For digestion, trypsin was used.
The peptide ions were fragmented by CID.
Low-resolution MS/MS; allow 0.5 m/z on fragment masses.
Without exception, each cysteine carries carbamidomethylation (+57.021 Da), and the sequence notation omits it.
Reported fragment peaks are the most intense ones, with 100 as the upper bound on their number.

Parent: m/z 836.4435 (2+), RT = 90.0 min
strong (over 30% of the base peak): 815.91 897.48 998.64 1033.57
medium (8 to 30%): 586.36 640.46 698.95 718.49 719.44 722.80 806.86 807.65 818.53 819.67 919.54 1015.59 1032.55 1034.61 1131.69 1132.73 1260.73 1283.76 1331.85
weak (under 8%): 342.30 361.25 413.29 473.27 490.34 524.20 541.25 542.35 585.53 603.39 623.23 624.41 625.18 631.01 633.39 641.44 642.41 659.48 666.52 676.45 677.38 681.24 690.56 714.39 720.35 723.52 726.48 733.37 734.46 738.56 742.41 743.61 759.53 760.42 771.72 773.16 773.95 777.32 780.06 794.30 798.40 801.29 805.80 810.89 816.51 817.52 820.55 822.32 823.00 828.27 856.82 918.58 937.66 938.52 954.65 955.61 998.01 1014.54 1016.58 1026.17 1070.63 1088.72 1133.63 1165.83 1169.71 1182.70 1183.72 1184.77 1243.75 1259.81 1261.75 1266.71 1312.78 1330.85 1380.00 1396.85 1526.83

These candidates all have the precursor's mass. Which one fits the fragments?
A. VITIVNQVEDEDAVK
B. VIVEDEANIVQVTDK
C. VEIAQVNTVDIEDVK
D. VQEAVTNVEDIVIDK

Candidate C. Looking at matched b and y ions, we get 5 for A, 1 for B, 17 for C and 3 for D.

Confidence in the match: very high
Labelled peaks:
y3: 361.25
y4: 490.34
y5: 603.39
y6: 718.49
y7: 817.52
y8: 918.58
y9: 1032.55
y10: 1131.69
y11: 1259.81
y12: 1330.85
y13++: 722.80
b3: 342.30
b4: 413.29
b6: 640.46
b9: 954.65
b11: 1182.70
y4-NH3: 473.27
y5-NH3: 586.36
y9-H2O: 1014.54
y9-NH3: 1015.59
y12-H2O: 1312.78
b9-NH3: 937.66
a7: 726.48
a12: 1283.76
b6 13C: 641.44
b9-NH3 13C: 938.52
y9-NH3 13C: 1016.58
b11 13C: 1183.72